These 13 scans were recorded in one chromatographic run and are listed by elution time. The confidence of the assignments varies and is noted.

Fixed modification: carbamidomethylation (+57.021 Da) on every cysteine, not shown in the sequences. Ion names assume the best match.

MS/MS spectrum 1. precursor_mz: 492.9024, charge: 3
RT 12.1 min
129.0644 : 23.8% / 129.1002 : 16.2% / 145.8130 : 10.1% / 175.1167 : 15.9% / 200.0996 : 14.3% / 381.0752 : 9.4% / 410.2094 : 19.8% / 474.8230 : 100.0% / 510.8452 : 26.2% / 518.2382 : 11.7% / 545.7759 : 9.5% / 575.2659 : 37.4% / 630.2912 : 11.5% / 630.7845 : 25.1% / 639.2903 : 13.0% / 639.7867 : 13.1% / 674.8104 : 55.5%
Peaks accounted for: 175.1167 = y1 +R | 410.2094 = y6(2+) | 575.2659 = y9(2+) +NTD | 639.2903 = y10(2+) +Q | 674.8104 = y11(2+) +A | 129.0644 = b2 +GA | 200.0996 = b3 +A | 630.2912 = y10-H2O(2+) | 630.7845 = y10-NH3(2+) | 639.7867 = y10(2+) iso1
First choice: GAAQNTDRWTSNR 90%
PTMs: none
Intensity explained: 56%
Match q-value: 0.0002
Measured neutral mass: 1475.685 Da
Stretches of unproven order: G1-A2, N5-D7, R8-N12

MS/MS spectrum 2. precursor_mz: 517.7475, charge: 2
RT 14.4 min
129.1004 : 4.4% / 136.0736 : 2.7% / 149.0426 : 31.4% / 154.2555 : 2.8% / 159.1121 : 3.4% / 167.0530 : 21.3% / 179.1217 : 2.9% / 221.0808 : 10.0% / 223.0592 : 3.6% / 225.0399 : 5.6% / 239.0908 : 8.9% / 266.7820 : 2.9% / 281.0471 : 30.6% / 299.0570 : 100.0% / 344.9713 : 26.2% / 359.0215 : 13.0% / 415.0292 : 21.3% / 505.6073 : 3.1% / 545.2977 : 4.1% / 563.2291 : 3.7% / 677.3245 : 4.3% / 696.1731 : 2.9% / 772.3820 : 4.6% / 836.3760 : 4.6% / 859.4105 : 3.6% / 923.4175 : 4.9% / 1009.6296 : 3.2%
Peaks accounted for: 677.3245 = y9
First choice: KDNGGAGGSGSK 60%
Measured neutral mass: 1033.480 Da

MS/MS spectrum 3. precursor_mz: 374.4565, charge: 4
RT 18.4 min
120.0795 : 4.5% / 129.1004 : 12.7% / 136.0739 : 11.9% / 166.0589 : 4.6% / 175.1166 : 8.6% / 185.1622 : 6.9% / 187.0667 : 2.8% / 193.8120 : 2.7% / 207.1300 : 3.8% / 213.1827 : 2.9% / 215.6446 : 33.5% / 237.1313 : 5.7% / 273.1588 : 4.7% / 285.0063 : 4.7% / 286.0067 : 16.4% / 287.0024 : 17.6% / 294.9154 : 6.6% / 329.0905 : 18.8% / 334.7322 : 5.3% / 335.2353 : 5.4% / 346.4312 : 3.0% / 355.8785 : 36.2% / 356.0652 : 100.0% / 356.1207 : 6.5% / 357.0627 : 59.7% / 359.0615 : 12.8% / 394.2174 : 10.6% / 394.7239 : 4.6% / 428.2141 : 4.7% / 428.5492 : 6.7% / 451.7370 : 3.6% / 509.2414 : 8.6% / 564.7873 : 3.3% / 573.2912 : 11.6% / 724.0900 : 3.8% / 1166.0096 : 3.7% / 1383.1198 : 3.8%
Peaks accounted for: 175.1166 = y1 +R | 215.6446 = y3(2+) +VR | 273.1588 = y4(2+) +D | 394.2174 = y6(2+) +IE | 451.7370 = y7(2+) +D | 509.2414 = y8(2+) +D | 573.2912 = y9(2+) +K | 428.2141 = y10(3+) +H | 207.1300 = y3-NH3(2+) | 564.7873 = y9-NH3(2+) | 185.1622 = a2 | 428.5492 = y10(3+) iso1
First choice: LVHKDDIEDVRR 99%
PTMs: none
Intensity explained: 23%
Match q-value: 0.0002
Measured neutral mass: 1493.797 Da
Stretches of unproven order: L1-V2, I7-E8, V10-R11

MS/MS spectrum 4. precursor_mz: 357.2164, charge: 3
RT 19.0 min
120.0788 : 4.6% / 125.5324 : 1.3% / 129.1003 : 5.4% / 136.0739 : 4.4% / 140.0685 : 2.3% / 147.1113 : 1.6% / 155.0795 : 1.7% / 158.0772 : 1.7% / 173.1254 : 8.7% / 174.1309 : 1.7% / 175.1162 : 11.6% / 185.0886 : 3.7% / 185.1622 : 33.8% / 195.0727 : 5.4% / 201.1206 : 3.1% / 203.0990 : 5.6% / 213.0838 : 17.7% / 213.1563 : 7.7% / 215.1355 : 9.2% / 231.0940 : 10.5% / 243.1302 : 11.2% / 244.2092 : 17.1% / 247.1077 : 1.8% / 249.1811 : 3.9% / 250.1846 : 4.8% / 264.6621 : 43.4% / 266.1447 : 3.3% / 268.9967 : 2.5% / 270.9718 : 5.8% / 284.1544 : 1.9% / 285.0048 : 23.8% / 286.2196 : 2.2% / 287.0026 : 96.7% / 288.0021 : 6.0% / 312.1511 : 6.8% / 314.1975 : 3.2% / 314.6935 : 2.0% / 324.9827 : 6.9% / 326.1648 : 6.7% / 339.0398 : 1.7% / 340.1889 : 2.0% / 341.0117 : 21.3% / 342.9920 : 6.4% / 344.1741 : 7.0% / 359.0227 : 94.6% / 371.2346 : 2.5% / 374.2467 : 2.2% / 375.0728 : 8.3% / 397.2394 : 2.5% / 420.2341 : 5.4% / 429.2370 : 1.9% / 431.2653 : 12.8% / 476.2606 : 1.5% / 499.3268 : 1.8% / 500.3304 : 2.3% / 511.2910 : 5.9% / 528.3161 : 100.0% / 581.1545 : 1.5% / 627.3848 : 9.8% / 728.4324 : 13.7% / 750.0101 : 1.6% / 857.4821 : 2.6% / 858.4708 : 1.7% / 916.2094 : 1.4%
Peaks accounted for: 175.1162 = y1 +R | 374.2467 = y3 +AK | 431.2653 = y4 +G | 528.3161 = y5 +P | 264.6621 = y5(2+) | 627.3848 = y6 +V | 314.1975 = y6(2+) | 728.4324 = y7 +T | 429.2370 = y8(2+) +E | 213.1563 = b2 +VL | 511.2910 = y5-NH3 | 420.2341 = y8-H2O(2+) | 185.1622 = a2 | 326.1648 = int LET-H2O | 344.1741 = int LET
First choice: VLETVPGAKR 99%
PTMs: none
Intensity explained: 38%
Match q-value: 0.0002
Measured neutral mass: 1068.627 Da
Stretches of unproven order: V1-L2, A8-K9

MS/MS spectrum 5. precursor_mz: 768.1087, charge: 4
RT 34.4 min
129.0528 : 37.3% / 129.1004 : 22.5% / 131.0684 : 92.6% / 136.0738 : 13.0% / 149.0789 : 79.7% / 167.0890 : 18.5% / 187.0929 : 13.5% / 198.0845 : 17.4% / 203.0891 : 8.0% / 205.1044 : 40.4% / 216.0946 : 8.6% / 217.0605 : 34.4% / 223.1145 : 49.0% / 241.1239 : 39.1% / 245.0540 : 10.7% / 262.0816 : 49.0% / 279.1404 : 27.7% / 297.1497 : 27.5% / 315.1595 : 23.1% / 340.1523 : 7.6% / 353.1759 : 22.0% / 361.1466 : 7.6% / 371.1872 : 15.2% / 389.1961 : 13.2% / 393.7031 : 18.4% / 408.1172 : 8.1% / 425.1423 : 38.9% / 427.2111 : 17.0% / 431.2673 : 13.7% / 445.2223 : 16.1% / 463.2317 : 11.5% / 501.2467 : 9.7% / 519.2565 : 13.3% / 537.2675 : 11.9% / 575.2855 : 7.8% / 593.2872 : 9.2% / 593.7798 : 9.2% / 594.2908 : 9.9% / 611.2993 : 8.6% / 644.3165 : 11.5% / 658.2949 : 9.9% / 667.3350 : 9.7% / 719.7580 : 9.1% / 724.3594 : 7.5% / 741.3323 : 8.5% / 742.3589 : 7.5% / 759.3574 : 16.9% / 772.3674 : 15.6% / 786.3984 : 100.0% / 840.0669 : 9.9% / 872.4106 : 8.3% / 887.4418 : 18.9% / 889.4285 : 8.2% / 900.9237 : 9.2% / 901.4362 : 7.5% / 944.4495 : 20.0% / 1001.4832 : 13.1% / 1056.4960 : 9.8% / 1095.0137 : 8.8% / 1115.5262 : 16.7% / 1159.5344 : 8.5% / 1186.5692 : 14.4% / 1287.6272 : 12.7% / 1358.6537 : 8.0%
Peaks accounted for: 431.2673 = y3 +QRK | 786.3984 = y6 +PEE | 393.7031 = y6(2+) | 887.4418 = y7 +T | 1001.4832 = y8 +N | 501.2467 = y8(2+) | 1115.5262 = y9 +N | 1186.5692 = y10 +A | 593.7798 = y10(2+) | 1287.6272 = y11 +T | 644.3165 = y11(2+) | 1358.6537 = y12 +A | 772.3674 = y15(2+) +GGA | 872.4106 = y17(2+) +SI | 900.9237 = y18(2+) +G | 944.4495 = y19(2+) +S | 262.0816 = b2 +M(ox)N | 425.1423 = b3 +Y | 129.1004 = y1-H2O | 198.0845 = b2-CH4SO | 245.0540 = b2-NH3 | 361.1466 = b3-CH4SO | 408.1172 = b3-NH3 | 216.0946 = int GAS | 315.1595 = int GSIG | 136.0738 = imm Y
First choice: M(ox)NYGASLEDGKSGSIGGAATANNTPEEQRK 90%
PTMs: oxidation on M1
Intensity explained: 40%
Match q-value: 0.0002
Measured neutral mass: 3068.406 Da
Stretches of unproven order: M1-N2, G4-K11, S14-I15, G16-A18, P25-E27, Q28-K30

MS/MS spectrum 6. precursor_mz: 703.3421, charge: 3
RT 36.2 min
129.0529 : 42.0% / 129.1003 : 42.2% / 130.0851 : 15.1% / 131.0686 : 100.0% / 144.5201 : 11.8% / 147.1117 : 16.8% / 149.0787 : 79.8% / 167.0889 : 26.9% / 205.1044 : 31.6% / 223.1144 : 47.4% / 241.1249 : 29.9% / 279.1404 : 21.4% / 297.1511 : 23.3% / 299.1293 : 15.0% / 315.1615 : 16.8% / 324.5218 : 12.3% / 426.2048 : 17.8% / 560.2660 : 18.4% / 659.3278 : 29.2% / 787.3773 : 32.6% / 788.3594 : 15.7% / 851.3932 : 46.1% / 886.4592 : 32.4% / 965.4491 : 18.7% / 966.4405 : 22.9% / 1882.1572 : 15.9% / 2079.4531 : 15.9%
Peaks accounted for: 147.1117 = y1 +K | 851.3932 = y7 | 426.2048 = y7(2+) | 965.4491 = y8 +N | 560.2660 = b5 | 659.3278 = b6 +V | 787.3773 = b7 +Q | 886.4592 = b8 +V | 129.1003 = y1-H2O | 130.0851 = y1-NH3
First choice: STNKEVQVEQNPNSMFQK 90%
PTMs: none
Intensity explained: 34%
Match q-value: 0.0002
Measured neutral mass: 2107.004 Da
Stretches of unproven order: S1-E5, E9-Q10, P12-Q17

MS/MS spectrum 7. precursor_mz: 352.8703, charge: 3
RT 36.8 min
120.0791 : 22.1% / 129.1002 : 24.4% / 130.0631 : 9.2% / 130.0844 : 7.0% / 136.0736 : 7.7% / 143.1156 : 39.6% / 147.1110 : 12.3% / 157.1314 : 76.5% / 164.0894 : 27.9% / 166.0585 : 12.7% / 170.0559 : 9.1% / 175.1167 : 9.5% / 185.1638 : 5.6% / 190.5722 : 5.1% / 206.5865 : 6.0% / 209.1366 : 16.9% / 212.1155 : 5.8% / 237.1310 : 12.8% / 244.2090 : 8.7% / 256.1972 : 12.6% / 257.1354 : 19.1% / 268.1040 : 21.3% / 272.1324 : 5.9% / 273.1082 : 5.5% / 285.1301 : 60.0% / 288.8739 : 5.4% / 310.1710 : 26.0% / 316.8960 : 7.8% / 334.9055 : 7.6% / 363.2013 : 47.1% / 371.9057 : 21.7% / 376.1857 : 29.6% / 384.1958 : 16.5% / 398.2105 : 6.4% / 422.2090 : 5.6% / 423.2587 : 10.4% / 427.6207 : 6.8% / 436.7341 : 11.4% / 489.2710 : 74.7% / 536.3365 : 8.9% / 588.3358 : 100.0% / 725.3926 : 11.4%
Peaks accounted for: 175.1167 = y1 +R | 376.1857 = y3 +SN | 489.2710 = y4 +L | 588.3358 = y5 +V | 725.3926 = y6 +H | 363.2013 = y6(2+) | 436.7341 = y7(2+) +F | 272.1324 = y2-NH3 | 157.1314 = a2 | 209.1366 = int HV-CO | 237.1310 = int HV | 257.1354 = int FH-CO | 285.1301 = int FH | 384.1958 = int FHV | 398.2105 = int IFH | 120.0791 = imm F
First choice: AIFHVLSNR 99%
PTMs: none
Intensity explained: 62%
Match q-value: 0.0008
Measured neutral mass: 1055.589 Da
Stretches of unproven order: A1-I2, S7-N8

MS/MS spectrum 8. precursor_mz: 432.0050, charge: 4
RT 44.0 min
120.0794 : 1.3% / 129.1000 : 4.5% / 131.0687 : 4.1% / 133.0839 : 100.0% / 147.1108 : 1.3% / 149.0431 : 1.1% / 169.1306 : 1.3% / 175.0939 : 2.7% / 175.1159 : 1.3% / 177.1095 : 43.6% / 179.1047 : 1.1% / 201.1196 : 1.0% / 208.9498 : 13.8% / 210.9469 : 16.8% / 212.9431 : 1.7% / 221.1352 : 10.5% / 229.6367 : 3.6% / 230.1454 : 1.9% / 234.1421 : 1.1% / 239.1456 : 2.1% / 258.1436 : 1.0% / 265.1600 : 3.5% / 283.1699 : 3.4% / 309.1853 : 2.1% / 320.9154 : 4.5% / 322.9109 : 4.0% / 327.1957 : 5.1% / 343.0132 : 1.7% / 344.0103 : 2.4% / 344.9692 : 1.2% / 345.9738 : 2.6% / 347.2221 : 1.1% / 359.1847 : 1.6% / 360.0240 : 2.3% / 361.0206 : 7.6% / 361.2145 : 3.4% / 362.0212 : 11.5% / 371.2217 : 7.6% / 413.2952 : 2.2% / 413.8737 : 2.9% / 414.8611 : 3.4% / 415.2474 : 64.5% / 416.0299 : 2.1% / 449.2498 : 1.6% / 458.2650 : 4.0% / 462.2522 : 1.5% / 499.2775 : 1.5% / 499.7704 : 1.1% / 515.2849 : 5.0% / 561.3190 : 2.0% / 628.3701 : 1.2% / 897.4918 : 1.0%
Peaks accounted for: 175.1159 = y1 +R | 361.2145 = y3 +SV | 458.2650 = y4 +P | 229.6367 = y4(2+) | 515.2849 = y5 +G | 258.1436 = y5(2+) | 628.3701 = y6 +L | 499.2775 = y14(3+) | 230.1454 = b2 +TK | 359.1847 = b3 +E | 897.4918 = b8 | 449.2498 = b8(2+)
First choice: TKEPKVDVVTLGPSVR 90%
PTMs: none
Intensity explained: 7%
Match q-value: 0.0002
Measured neutral mass: 1723.991 Da
Stretches of unproven order: T1-K2, P4-V8, V9-T10, S14-V15

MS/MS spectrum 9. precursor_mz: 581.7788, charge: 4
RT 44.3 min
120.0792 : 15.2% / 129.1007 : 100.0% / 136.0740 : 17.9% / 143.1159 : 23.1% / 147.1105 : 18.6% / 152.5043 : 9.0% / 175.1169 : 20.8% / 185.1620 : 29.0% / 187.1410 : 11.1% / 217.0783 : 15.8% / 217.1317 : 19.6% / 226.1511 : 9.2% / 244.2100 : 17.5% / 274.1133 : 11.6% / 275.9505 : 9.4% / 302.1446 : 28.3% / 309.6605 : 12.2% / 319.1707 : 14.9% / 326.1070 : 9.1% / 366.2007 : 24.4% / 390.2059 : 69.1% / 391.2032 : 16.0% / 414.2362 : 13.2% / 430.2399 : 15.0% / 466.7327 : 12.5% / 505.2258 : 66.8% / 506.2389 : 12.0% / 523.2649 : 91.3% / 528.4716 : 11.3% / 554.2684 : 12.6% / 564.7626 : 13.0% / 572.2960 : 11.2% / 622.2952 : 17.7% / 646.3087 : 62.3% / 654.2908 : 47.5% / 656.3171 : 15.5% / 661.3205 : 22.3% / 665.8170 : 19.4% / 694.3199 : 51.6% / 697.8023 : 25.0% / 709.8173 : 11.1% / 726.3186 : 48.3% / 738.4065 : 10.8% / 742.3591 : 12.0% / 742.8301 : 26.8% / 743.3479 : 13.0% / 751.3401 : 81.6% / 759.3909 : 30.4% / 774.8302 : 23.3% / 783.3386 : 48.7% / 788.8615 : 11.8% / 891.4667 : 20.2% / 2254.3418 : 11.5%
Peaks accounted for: 175.1169 = y1 +R | 319.1707 = y3 +SG | 390.2059 = y4 +A | 505.2258 = y5 +D | 661.3205 = y7 +GV | 523.2649 = y10(2+) +LRD | 654.2908 = y12(2+) +M(ox)D | 697.8023 = y13(2+) +S | 726.3186 = y14(2+) +G | 783.3386 = y15(2+) +N | 217.0783 = b2 +TD | 646.3087 = b6 | 759.3909 = b7 +I | 302.1446 = y3-NH3 | 622.2952 = y12-CH4SO(2+) | 694.3199 = y14-CH4SO(2+) | 751.3401 = y15-CH4SO(2+) | 774.8302 = y15-NH3(2+) | 742.3591 = b7-NH3 | 430.2399 = int KPFG | 120.0792 = imm F
First choice: TDKPFGINGSM(ox)DLRDGVDASGR 90%
PTMs: oxidation on M11
Intensity explained: 59%
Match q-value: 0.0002
Measured neutral mass: 2323.086 Da
Stretches of unproven order: T1-D2, K3-G6, M11-D12, L13-D15, G16-V17, S20-G21

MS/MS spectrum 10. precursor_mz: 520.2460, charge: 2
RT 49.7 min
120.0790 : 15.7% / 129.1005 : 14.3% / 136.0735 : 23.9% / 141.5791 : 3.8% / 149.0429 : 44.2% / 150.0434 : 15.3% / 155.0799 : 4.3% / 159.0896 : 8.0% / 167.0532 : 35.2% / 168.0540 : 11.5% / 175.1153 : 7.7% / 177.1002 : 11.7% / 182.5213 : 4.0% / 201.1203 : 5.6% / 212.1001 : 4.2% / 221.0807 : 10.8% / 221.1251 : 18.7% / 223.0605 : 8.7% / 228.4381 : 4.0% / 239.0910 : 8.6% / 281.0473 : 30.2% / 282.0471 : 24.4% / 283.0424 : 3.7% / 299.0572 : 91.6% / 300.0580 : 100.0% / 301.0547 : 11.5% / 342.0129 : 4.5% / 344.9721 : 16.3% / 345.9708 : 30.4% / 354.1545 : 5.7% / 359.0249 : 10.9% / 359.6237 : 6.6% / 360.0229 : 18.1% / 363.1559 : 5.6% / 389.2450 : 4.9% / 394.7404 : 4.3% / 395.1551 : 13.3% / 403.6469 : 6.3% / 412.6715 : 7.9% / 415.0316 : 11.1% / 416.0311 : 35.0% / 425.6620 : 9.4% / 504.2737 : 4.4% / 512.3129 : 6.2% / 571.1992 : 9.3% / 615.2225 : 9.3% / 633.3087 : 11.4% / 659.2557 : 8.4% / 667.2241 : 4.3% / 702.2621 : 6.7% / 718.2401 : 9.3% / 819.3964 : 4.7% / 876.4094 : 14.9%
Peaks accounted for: 175.1153 = y1 +R | 389.2450 = y3 +IT | 504.2737 = y4 +D | 633.3087 = y5 +E | 819.3964 = y6 +W | 876.4094 = y7 +G | 136.0735 = imm Y | 159.0896 = imm W
First choice: YGWEDITR 90%
PTMs: none
Intensity explained: 10%
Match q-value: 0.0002
Measured neutral mass: 1038.477 Da
Stretches of unproven order: I6-T7

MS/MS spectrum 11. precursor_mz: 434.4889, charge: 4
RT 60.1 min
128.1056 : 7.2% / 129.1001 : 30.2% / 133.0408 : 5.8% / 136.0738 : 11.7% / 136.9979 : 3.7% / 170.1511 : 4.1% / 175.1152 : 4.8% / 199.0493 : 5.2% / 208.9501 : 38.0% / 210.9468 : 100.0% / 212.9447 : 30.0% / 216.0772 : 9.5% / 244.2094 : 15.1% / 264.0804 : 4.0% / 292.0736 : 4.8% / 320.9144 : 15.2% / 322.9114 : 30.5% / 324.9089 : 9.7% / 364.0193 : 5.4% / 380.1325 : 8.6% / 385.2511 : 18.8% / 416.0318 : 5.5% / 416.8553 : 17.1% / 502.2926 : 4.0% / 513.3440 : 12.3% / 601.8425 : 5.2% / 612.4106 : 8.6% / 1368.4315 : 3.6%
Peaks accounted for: 175.1152 = y1 +R | 385.2511 = y3 +PL | 513.3440 = y4 +K | 612.4106 = y5 +V | 502.2926 = y8(2+) +DYL | 601.8425 = y11(2+) +GAA | 292.0736 = b2 +CM | 133.0408 = a1 | 264.0804 = a2 | 136.0738 = imm Y
First choice: CMLKGAADYLVKPLR 90%
PTMs: only the fixed ones
Intensity explained: 19%
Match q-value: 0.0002
Measured neutral mass: 1733.926 Da
Stretches of unproven order: C1-M2, L3-K4, G5-A7, D8-L10, P13-L14

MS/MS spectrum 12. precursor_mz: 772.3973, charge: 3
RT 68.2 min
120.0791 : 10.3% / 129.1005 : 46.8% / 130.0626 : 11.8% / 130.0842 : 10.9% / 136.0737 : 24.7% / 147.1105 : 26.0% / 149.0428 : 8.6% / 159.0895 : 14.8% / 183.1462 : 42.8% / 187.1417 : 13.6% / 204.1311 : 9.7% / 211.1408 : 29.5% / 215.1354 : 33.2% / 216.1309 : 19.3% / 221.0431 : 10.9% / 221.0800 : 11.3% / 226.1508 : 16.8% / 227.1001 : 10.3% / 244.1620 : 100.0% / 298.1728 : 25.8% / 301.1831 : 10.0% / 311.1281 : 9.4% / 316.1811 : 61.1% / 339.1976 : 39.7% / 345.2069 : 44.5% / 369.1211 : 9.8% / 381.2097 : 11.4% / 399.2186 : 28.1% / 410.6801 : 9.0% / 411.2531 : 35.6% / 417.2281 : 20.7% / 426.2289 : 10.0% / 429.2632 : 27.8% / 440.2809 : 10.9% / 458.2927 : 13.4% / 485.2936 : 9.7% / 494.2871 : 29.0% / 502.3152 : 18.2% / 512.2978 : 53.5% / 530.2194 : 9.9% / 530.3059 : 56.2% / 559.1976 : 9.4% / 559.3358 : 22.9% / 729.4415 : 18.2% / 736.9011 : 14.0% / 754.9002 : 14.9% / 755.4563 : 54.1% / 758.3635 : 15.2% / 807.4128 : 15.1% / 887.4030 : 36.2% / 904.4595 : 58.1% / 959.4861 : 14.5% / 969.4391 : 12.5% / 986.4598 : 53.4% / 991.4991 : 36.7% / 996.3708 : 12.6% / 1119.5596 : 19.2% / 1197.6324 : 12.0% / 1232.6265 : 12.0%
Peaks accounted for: 147.1105 = y1 +K | 807.4128 = y7 | 904.4595 = y8 +P | 991.4991 = y9 +S | 1119.5596 = y10 +Q | 1232.6265 = y11 +L | 216.1309 = b2 +KS | 758.3635 = b7 | 887.4030 = b8 +E | 986.4598 = b9 +V | 129.1005 = y1-H2O | 130.0842 = y1-NH3 | 426.2289 = b4-NH3 | 969.4391 = b9-NH3 | 339.1976 = int PLQ | 120.0791 = imm F
First choice: KSLNEGEEVPLQSPEAIEAFK 90%
PTMs: none
Intensity explained: 30%
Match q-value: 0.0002
Measured neutral mass: 2314.170 Da
Stretches of unproven order: K1-S2, L3-E7, E15-F20

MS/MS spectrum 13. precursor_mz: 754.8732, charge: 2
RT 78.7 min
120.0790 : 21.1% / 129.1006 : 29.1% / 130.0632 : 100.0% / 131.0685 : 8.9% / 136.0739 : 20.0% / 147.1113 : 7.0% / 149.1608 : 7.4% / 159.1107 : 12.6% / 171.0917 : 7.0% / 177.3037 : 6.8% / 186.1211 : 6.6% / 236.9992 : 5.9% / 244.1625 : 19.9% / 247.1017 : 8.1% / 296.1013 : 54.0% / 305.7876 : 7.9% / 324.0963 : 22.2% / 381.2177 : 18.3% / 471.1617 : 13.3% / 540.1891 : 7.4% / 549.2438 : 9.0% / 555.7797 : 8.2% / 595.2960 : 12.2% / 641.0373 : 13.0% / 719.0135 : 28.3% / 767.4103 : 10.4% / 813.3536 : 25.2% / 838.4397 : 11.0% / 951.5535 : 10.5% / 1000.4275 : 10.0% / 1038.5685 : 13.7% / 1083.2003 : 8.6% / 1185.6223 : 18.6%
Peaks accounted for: 147.1113 = y1 +K | 244.1625 = y2 +P | 381.2177 = y3 +H | 767.4103 = y6 +CLL | 838.4397 = y7 +A | 1038.5685 = y9 +SL | 1185.6223 = y10 +F | 324.0963 = b2 +CY | 471.1617 = b3 +F | 129.1006 = y1-H2O | 540.1891 = b4-H2O | 296.1013 = a2 | 120.0790 = imm F | 136.0739 = imm Y
First choice: CYFSLACLLHPK 99%
PTMs: only the fixed ones
Intensity explained: 47%
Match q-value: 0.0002
Measured neutral mass: 1507.732 Da
Stretches of unproven order: C1-Y2, S4-L5, C7-L9

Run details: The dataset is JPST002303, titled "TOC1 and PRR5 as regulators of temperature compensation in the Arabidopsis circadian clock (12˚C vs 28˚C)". The material is from Arabidopsis thaliana. Protein digestion was performed with trypsin. The mass spectrometer used was Orbitrap Exploris 480, with HCD as the fragmentation method.